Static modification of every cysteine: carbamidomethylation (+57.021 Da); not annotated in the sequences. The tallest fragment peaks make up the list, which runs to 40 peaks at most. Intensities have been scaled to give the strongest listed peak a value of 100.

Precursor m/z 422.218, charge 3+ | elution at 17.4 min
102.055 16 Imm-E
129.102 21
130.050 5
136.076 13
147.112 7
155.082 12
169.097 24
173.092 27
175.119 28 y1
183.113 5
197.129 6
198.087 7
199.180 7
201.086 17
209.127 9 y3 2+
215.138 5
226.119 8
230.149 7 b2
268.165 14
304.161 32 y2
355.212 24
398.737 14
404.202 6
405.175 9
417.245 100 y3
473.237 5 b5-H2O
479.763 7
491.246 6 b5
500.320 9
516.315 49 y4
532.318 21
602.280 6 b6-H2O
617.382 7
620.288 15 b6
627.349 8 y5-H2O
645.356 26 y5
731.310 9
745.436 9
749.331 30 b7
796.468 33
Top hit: TKSSSEEVLER (0.99)
Modifications: none
Molecular formula: C51H89N15O22
Bond coverage: 7 of 10
Measured neutral mass: 1263.632 Da
Order not shown by the fragments: T1-K2

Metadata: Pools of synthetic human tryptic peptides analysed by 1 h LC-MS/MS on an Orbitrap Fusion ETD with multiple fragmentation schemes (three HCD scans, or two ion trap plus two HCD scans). Conditions of this sample: run type: standard. Peptides were fragmented with HCD. No biological sample was used; the peptides were synthesised.